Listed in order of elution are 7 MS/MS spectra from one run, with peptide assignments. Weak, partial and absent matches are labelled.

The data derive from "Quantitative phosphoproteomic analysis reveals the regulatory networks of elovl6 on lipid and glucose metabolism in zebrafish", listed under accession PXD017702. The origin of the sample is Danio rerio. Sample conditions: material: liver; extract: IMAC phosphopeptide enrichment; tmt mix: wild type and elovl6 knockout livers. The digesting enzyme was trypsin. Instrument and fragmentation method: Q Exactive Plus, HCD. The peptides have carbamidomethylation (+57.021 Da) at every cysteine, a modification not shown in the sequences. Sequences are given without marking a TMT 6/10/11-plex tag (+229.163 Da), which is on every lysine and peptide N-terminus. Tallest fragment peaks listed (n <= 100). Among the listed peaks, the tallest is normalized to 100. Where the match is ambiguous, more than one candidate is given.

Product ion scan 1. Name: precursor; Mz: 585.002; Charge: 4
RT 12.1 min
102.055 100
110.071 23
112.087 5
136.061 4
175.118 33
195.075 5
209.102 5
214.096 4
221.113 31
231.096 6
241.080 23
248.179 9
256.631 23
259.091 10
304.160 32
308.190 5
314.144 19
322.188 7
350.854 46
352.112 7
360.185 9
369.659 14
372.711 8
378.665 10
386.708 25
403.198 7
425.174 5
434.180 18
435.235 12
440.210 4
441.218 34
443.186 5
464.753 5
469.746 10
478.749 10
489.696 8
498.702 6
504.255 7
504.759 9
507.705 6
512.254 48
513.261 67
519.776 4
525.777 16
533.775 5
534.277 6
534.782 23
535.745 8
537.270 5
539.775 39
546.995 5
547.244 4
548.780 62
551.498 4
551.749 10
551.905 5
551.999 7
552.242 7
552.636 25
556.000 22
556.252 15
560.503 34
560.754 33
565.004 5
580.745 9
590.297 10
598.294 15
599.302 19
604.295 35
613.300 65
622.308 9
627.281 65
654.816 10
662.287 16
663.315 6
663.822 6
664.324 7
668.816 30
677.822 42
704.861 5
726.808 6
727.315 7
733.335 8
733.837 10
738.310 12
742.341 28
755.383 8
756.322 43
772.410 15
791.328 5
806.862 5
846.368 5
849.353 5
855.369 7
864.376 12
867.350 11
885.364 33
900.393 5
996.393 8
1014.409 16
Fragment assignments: 102.055 [imm. E]; 110.071 [imm. H]; 112.087 [imm. R-NH3]; 175.118 [y1]; 209.102 [internal AH]; 221.113 [y3²⁺]; 231.096 [internal EE-CO]; 241.080 [internal EE-H2O]; 256.631 [y4²⁺]; 259.091 [internal EE]; 304.160 [y2]; 314.144 [y5²⁺]; 322.188 [b3²⁺]; 369.659 [y6-H2O²⁺]; 378.665 [y6²⁺]; 386.708 [b4²⁺]; 434.180 [y7-H2O²⁺]; 435.235 [b5²⁺]; 441.218 [y3]; 443.186 [y7²⁺]; 469.746 [b6-H2O²⁺]; 478.749 [b6²⁺]; 498.702 [y8-H2O²⁺]; 507.705 [y8²⁺]; 512.254 [y4]; 513.261 [b7-H3PO4²⁺]; 548.780 [b8-H3PO4²⁺]; 560.503 [precursor-H3PO4⁴⁺]; 560.754 [precursor-H3PO4⁴⁺ 13C]; 580.745 [precursor-NH3⁴⁺]; 613.300 [b9-H3PO4²⁺]; 627.281 [y5]; 662.287 [b9²⁺]; 677.822 [b10-H3PO4²⁺]; 726.808 [b10²⁺]; 727.315 [b10²⁺ 13C]; 738.310 [y6-H2O]; 742.341 [b11-H3PO4²⁺]; 755.383 [b4-NH3]; 756.322 [y6]; 772.410 [b4]; 791.328 [b11²⁺]; 806.862 [b12-H3PO4²⁺]; 864.376 [b13-H3PO4²⁺]; 867.350 [y7-H2O]; 885.364 [y7]; 996.393 [y8-H2O]; 1014.409 [y8]
Best match: RQEEPSS[+79.9663]AEEEEDAHER
Probability correct: 0.75
Also possible: RQEEPS[+79.9663]SAEEEEDAHER - 0.25
Precursor neutral mass: 2335.979 Da

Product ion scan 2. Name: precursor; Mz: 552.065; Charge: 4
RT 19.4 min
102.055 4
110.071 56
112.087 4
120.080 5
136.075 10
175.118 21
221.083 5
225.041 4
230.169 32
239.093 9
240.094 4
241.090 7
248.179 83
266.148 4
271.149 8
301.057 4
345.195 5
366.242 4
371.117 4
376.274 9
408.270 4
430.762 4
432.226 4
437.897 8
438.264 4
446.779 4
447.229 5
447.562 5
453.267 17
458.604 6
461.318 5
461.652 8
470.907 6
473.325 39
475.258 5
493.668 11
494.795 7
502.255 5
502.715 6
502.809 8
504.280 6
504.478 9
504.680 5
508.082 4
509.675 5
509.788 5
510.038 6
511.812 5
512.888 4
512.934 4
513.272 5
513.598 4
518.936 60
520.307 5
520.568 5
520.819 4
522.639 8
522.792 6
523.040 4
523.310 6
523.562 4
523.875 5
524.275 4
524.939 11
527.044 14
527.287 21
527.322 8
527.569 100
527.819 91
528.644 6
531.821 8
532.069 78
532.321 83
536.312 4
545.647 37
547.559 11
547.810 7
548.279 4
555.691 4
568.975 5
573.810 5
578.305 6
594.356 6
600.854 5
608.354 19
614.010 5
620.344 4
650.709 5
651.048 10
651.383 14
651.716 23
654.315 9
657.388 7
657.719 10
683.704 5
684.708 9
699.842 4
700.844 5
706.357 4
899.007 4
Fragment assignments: 102.055 [imm. E]; 112.087 [imm. R-NH3]; 230.169 [tag ion]; 266.148 [y4³⁺]; 366.242 [b3²⁺]; 376.274 [y1]; 430.762 [b4²⁺]; 446.779 [y6-H3PO4²⁺]; 473.325 [y2]; 494.795 [b5²⁺]; 522.639 [b10³⁺]; 527.569 [precursor-H3PO4⁴⁺]; 527.819 [precursor-H3PO4⁴⁺ 13C]; 547.559 [precursor-H2O⁴⁺]; 547.810 [precursor-NH3⁴⁺]; 578.305 [b11³⁺]; 608.354 [b7²⁺]
Best match: SGKEQNIPPRS[+79.9663]PK
Probability correct: 0.98
Formula: C85[13C]12H165N23[15N]3O29P; Calculated mass: 2204.2287 Da; Backbone bonds with an ion: 8 of 12; Precursor neutral mass: 2204.231 Da

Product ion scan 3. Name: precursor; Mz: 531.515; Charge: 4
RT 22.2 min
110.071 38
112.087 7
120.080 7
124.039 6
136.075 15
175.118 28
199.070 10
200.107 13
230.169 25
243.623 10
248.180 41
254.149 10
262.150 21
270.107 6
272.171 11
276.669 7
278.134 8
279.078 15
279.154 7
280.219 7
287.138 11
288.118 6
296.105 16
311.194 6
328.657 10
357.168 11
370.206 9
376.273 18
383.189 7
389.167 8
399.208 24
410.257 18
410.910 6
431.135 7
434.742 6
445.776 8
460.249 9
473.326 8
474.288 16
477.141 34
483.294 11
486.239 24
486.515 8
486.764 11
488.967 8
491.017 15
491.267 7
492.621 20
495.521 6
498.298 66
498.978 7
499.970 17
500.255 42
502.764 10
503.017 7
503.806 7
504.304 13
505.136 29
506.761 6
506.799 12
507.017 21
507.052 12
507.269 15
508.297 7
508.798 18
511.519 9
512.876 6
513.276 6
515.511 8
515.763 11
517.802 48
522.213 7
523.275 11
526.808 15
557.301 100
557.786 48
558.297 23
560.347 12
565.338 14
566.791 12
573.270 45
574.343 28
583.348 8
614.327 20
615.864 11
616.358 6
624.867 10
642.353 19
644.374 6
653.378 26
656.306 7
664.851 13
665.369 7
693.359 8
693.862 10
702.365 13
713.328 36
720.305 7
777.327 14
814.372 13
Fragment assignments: 110.071 [imm. H]; 112.087 [imm. R-NH3]; 136.075 [imm. Y]; 175.118 [y1]; 200.107 [y3²⁺]; 230.169 [tag ion]; 243.623 [y4²⁺]; 262.150 [y2]; 278.134 [y5-H2O²⁺]; 287.138 [y5²⁺]; 357.168 [y7-CH4SO²⁺]; 389.167 [y7²⁺]; 399.208 [y3]; 410.257 [b3-H3PO4²⁺]; 445.776 [b4-H3PO4²⁺]; 474.288 [b5-H3PO4²⁺]; 486.239 [y4]; 507.017 [precursor-H3PO4⁴⁺]; 507.269 [precursor-H3PO4⁴⁺ 13C]; 512.876 [y14³⁺]; 515.511 [precursor-CH4SO⁴⁺]; 515.763 [precursor-CH4SO⁴⁺ 13C]; 517.802 [b6-H3PO4²⁺]; 523.275 [b5²⁺]; 557.786 [b6-H2O²⁺]; 566.791 [b6²⁺]; 573.270 [y5]; 574.343 [b7-H3PO4²⁺]; 614.327 [b7-H2O²⁺]; 624.867 [b8-H3PO4²⁺]; 653.378 [b9-H3PO4²⁺]; 656.306 [y6-CH4SO]; 664.851 [b8-H2O²⁺]; 693.359 [b9-H2O²⁺]; 693.862 [b9-H2O²⁺ 13C]; 702.365 [b9²⁺]; 713.328 [y7-CH4SO]; 720.305 [y6]; 777.327 [y7]; 814.372 [y8-CH4SO]
Best match: KYS[+79.9663]AGSLTGM[+15.9949]SSHSR
Probability correct: 0.99
Formula: C80[13C]8H146N23[15N]2O31PS; Calculated mass: 2122.0284 Da; Backbone bonds with an ion: 10 of 14; Precursor neutral mass: 2122.031 Da

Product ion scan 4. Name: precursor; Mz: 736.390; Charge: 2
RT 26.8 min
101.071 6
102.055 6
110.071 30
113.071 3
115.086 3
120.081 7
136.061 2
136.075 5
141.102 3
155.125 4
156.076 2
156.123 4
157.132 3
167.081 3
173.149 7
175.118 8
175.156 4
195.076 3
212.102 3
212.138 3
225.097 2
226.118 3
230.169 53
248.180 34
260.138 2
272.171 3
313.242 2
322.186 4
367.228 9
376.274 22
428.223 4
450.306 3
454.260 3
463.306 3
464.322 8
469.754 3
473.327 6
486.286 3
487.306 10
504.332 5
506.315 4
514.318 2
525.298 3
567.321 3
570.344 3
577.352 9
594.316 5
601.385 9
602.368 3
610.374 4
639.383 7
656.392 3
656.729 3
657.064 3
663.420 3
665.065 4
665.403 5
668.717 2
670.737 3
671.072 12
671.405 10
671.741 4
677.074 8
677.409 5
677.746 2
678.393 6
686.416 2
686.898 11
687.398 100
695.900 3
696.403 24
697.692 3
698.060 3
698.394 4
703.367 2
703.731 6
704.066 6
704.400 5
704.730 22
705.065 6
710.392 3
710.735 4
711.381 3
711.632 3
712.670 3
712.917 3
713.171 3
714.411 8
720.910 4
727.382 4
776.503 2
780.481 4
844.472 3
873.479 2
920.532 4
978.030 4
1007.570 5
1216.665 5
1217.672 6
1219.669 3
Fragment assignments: 110.071 [imm. H]; 120.081 [imm. F]; 230.169 [tag ion]; 367.228 [b1]; 376.274 [y1]; 454.260 [b2]; 463.306 [y2]; 525.298 [b3]; 594.316 [b4-H3PO4]; 610.374 [y3]; 687.398 [precursor-H3PO4²⁺]; 727.382 [precursor-H2O²⁺]; 780.481 [y5]; 920.532 [y7-H3PO4]; 1007.570 [y8-H3PO4]
Best match: HSAS[+79.9663]AVFSK
Probability correct: 0.99
Formula: C57[13C]8H105N14[15N]2O20P; Calculated mass: 1470.7638 Da; Backbone bonds with an ion: 7 of 8; Precursor neutral mass: 1470.765 Da

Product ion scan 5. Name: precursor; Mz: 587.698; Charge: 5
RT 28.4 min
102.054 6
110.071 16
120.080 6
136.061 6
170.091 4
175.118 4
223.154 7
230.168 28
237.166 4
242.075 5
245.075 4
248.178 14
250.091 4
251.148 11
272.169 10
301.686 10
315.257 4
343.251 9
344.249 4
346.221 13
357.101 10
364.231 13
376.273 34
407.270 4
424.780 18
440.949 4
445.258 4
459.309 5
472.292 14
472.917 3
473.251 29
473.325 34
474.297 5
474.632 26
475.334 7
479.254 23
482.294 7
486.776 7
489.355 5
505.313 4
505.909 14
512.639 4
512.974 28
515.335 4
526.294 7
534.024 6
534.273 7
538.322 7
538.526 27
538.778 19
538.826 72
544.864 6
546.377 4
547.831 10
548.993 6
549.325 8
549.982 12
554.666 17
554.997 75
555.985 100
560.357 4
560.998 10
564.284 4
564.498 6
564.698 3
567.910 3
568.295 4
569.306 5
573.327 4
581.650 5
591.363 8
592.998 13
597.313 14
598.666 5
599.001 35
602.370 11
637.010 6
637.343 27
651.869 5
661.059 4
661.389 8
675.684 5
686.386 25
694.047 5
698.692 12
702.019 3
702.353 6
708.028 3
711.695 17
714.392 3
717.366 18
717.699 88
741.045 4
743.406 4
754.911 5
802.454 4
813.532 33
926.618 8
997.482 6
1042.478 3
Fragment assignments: 102.054 [imm. E]; 230.168 [tag ion]; 315.257 [a1]; 343.251 [b1]; 376.273 [y1]; 424.780 [y3²⁺]; 440.949 [y5³⁺]; 472.292 [b2]; 474.632 [y6³⁺]; 482.294 [y4²⁺]; 512.974 [y7³⁺]; 555.985 [y8³⁺]; 569.306 [b3-H2O]; 599.001 [y9³⁺]; 637.343 [y10³⁺]; 675.684 [y11³⁺]; 686.386 [b4]; 743.406 [b5]; 1042.478 [b8-H3PO4]
Best match: IEDVGS[+79.9663]DDEEDTKDKDK
Probability correct: 0.95
Also possible: IEDVGSDDEEDT[+79.9663]KDKDK - 0.05
Formula: C109[13C]16H205N24[15N]4O49P; Calculated mass: 2933.4566 Da; Backbone bonds with an ion: 14 of 16; Precursor neutral mass: 2933.454 Da

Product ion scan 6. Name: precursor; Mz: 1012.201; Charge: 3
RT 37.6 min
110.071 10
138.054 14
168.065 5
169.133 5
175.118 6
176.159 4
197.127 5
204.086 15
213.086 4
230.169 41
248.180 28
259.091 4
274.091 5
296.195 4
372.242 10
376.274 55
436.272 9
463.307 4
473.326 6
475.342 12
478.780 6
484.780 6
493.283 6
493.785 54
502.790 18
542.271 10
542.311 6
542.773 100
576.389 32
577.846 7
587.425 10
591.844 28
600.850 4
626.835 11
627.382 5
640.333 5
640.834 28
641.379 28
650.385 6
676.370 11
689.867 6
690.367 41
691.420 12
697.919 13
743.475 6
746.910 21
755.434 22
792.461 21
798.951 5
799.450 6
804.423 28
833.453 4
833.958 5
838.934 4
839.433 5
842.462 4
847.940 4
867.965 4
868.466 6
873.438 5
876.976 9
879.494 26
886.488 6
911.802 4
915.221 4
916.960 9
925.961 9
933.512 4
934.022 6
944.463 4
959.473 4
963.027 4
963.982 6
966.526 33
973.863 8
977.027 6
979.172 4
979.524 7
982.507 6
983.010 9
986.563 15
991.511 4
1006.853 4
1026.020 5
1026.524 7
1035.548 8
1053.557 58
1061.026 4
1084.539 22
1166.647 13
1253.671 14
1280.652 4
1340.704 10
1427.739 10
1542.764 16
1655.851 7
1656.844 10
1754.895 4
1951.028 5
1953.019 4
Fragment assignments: 169.133 [internal PV-CO]; 197.127 [internal PV]; 213.086 [internal DP]; 230.169 [tag ion]; 296.195 [internal PVV]; 372.242 [b3-H3PO4²⁺]; 376.274 [y1]; 436.272 [b4-H3PO4²⁺]; 475.342 [y2]; 493.785 [b5-H3PO4²⁺]; 542.311 [b6-H3PO4²⁺]; 542.773 [b5²⁺]; 576.389 [y3]; 587.425 [b1]; 591.844 [b7-H3PO4²⁺]; 640.834 [b7²⁺]; 641.379 [b8-H3PO4²⁺]; 690.367 [b8²⁺]; 691.420 [y4]; 697.919 [b9-H3PO4²⁺]; 743.475 [b3-H3PO4]; 746.910 [b9²⁺]; 755.434 [b10-H3PO4²⁺]; 792.461 [y5]; 798.951 [b11-H3PO4²⁺]; 799.450 [b11-H3PO4²⁺ 13C]; 804.423 [b10²⁺]; 838.934 [b11-H2O²⁺]; 839.433 [b11-H2O²⁺ 13C]; 842.462 [b12-H3PO4²⁺]; 847.940 [b11²⁺]; 879.494 [y6]; 925.961 [b13-H2O²⁺]; 966.526 [y7]; 982.507 [b14-H2O²⁺]; 983.010 [b14-H2O²⁺ 13C]; 986.563 [b5-H3PO4]; 991.511 [b14²⁺]; 1026.020 [b15-H2O²⁺]; 1026.524 [b15-H2O²⁺ 13C]; 1035.548 [y8-H2O]; 1053.557 [y8]; 1084.539 [b5]; 1166.647 [y9]; 1253.671 [y10]; 1280.652 [b7]; 1340.704 [y11]; 1427.739 [y12]; 1542.764 [y13]; 1655.851 [y14]; 1656.844 [y14 13C]; 1951.028 [y17]
Best match: KSS[+79.9663]QDPVVIDSSSLSSSTDTVK
Probability correct: 0.65
Also possible: KS[+79.9663]SQDPVVIDSSSLSSSTDTVK - 0.35
Precursor neutral mass: 3033.581 Da

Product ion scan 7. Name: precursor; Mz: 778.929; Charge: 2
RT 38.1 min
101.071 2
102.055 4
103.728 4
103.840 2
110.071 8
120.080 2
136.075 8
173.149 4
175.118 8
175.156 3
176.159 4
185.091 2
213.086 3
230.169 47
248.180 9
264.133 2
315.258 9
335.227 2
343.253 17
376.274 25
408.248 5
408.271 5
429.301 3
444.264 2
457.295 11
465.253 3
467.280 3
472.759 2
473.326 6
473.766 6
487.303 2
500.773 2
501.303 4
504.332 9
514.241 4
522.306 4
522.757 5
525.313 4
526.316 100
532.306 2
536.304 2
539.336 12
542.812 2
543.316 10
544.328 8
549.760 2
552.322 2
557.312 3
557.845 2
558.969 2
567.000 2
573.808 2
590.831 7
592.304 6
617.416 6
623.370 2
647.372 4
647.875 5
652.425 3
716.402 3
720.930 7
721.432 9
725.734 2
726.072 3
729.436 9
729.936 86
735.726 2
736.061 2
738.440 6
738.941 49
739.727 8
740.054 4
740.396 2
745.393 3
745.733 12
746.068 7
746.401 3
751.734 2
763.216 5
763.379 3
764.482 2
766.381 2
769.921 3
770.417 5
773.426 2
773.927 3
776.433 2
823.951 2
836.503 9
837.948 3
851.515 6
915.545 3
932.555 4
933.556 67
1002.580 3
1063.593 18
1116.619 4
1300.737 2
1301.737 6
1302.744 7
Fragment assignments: 136.075 [imm. Y]; 185.091 [internal PS]; 230.169 [tag ion]; 315.258 [a1]; 343.253 [b1]; 376.274 [y1]; 429.301 [a2]; 457.295 [b2]; 467.280 [y6²⁺]; 522.306 [y2-NH3]; 526.316 [b3-H3PO4]; 539.336 [y2]; 623.370 [b4-H3PO4]; 652.425 [y3]; 729.936 [precursor-H3PO4²⁺]; 769.921 [precursor-H2O²⁺]; 770.417 [precursor-NH3²⁺]; 836.503 [y5]; 915.545 [y6-H2O]; 933.556 [y6]; 1002.580 [y7-H3PO4]; 1116.619 [y8-H3PO4]
Best match: LNS[+79.9663]PPSIYK
Probability correct: 0.99
Formula: C63[13C]8H116N13[15N]2O21P; Calculated mass: 1555.8417 Da; Backbone bonds with an ion: 7 of 8; Precursor neutral mass: 1555.843 Da